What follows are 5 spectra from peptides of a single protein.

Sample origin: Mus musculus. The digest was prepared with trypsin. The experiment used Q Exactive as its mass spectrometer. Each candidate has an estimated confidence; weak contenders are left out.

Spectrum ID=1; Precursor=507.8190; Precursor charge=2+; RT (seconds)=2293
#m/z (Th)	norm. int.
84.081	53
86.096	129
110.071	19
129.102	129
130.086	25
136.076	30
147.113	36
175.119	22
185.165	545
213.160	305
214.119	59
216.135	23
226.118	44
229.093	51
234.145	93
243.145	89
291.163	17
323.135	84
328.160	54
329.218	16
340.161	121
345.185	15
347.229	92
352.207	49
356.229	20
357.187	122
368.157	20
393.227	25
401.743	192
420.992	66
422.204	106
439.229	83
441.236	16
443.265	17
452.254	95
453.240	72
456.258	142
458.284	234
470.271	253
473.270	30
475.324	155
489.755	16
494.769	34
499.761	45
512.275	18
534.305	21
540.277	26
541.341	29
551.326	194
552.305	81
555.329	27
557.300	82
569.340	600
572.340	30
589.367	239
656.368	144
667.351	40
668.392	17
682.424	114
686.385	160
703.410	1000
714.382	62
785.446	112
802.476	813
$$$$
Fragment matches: 84.081 -> Imm-K-NH3; 86.096 -> Imm-L/I; 129.102 -> y1-H2O+; 130.086 -> y1-NH3+; 147.113 -> y1+; 185.165 -> a2+; 213.160 -> b2+; 214.119 -> VN internal; 216.135 -> y2-H2O+; 229.093 -> NN internal; 234.145 -> y2+; 243.145 -> NK internal; 328.160 -> VNN internal; 329.218 -> y3-H2O+; 347.229 -> y3+; 352.207 -> y6++; 356.229 -> NKI internal; 357.187 -> NNK internal; 393.227 -> y7-NH3++; 401.743 -> y7++; 443.265 -> NKIS internal; 456.258 -> VNNK internal; 458.284 -> y8++; 470.271 -> NNKI internal; 475.324 -> y4+; 572.340 -> y5-NH3+; 589.367 -> y5+; 686.385 -> y6-NH3+; 703.410 -> y6+; 785.446 -> y7-NH3+; 802.476 -> y7+
Candidates:
1) VLVNNKISK [99%]

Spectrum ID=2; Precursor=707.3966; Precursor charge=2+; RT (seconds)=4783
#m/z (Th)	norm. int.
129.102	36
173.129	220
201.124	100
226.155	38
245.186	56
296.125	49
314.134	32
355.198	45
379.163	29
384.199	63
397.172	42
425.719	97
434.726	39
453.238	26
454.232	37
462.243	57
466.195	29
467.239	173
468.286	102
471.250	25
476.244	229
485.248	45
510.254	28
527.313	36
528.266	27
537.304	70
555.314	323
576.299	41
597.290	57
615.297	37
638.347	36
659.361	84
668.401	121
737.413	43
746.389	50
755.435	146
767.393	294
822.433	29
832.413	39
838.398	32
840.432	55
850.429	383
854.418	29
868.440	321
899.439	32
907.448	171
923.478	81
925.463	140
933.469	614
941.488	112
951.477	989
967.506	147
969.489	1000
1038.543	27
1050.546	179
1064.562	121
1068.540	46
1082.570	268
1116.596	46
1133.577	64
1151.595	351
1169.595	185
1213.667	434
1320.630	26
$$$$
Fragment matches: 173.129 -> a2+; 201.124 -> b2+; 245.186 -> y2+; 296.125 -> PDT-H2O internal; 314.134 -> PDT internal; 355.198 -> PKE internal; 528.266 -> PDTTL internal; 537.304 -> b5-H2O+; 555.314 -> b5+; 576.299 -> b11-H2O++; 659.361 -> y6+; 668.401 -> b6+; 737.413 -> b7-H2O+; 746.389 -> y7+; 755.435 -> b7+; 967.506 -> b9+; 1050.546 -> b10-H2O+; 1068.540 -> b10+; 1116.596 -> y10+; 1151.595 -> b11-H2O+; 1169.595 -> b11+; 1213.667 -> y11+
Candidates:
1) TVPKEISPDTTLL [99%]

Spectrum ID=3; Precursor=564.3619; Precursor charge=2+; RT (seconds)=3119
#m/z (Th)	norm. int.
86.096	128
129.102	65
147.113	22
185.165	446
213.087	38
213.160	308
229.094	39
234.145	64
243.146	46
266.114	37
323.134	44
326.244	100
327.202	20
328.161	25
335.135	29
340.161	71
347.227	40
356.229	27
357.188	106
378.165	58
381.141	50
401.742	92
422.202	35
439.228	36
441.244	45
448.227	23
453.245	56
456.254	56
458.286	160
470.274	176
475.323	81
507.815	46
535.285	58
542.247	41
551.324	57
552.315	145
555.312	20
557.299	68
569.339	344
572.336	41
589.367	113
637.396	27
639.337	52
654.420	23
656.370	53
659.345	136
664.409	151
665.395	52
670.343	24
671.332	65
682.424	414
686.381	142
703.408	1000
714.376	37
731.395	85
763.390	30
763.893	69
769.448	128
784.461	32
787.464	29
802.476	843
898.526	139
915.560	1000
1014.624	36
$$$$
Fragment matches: 86.096 -> Imm-L/I; 129.102 -> y1-H2O+; 147.113 -> y1+; 185.165 -> a2+; 213.160 -> b2+; 229.094 -> NN internal; 234.145 -> y2+; 243.146 -> NK internal; 326.244 -> b3+; 327.202 -> LVN internal; 328.161 -> VNN internal; 347.227 -> y3+; 356.229 -> NKI internal; 357.188 -> NNK internal; 401.742 -> y7++; 441.244 -> LVNN internal; 456.254 -> VNNK internal; 458.286 -> y8++; 470.274 -> NNKI internal; 475.323 -> y4+; 507.815 -> y9++; 572.336 -> y5-NH3+; 589.367 -> y5+; 686.381 -> y6-NH3+; 703.408 -> y6+; 784.461 -> y7-H2O+; 802.476 -> y7+; 915.560 -> y8+; 1014.624 -> y9+
Candidates:
1) LVLVNNKISK [99%]

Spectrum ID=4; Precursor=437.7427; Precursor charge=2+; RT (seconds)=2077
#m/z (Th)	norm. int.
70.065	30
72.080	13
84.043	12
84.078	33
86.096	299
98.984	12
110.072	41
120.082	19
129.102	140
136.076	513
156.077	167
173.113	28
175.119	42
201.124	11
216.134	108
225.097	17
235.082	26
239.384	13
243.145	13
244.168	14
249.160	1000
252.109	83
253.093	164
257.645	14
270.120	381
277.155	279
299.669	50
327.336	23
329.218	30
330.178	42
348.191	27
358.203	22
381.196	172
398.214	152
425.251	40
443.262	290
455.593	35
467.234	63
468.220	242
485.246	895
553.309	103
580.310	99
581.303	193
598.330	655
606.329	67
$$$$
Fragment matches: 86.096 -> Imm-L/I; 110.072 -> Imm-H; 136.076 -> Imm-Y; 156.077 -> y1+; 201.124 -> IS internal; 216.134 -> SK internal; 243.145 -> KN internal; 249.160 -> a2+; 252.109 -> y2-H2O+; 253.093 -> y2-NH3+; 270.120 -> y2+; 277.155 -> b2+; 299.669 -> y5++; 329.218 -> ISK internal; 330.178 -> SKN internal; 398.214 -> y3+; 443.262 -> ISKN internal; 467.234 -> y4-H2O+; 468.220 -> y4-NH3+; 485.246 -> y4+; 581.303 -> y5-NH3+; 598.330 -> y5+
Candidates:
1) LYISKNH [99%]

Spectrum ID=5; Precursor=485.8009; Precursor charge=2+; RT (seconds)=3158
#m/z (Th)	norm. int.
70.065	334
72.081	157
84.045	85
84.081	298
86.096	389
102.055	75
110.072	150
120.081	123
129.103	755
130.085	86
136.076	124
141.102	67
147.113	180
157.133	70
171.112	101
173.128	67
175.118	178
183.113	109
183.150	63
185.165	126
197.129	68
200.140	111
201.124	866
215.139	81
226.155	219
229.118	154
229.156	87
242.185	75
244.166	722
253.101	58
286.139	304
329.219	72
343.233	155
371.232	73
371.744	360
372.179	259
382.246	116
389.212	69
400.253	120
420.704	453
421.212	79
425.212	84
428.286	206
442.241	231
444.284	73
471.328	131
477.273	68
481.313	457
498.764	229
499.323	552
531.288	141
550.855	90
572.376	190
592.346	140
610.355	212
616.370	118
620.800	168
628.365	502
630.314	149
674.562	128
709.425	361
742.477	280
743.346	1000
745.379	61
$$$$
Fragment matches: 70.065 -> Imm-P; 72.081 -> Imm-V; 84.081 -> Imm-K-NH3; 86.096 -> Imm-L/I; 129.103 -> y1-H2O+; 130.085 -> y1-NH3+; 147.113 -> y1+; 171.112 -> LG internal; 197.129 -> VP internal; 201.124 -> a2+; 226.155 -> y2-H2O+; 229.118 -> b2+; 242.185 -> LK internal; 244.166 -> y2+; 286.139 -> b3+; 329.219 -> KTV internal; 343.233 -> y3+; 371.744 -> y7++; 400.253 -> GLKT internal; 428.286 -> y8++; 444.284 -> y4+; 572.376 -> y5+; 610.355 -> b6-H2O+; 628.365 -> b6+; 709.425 -> b7-H2O+; 742.477 -> y7+
Candidates:
1) DLGLKTVPK [99%]

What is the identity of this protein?
Biglycan (Bgn, P28653).

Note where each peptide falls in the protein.
DLGLKTVPK (79-87), TVPKEISPDTTLL (84-96), LVLVNNKISK (120-129), VLVNNKISK (121-129), LYISKNH (144-150).

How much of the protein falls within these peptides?
9% coverage, from 35 of 369 residues.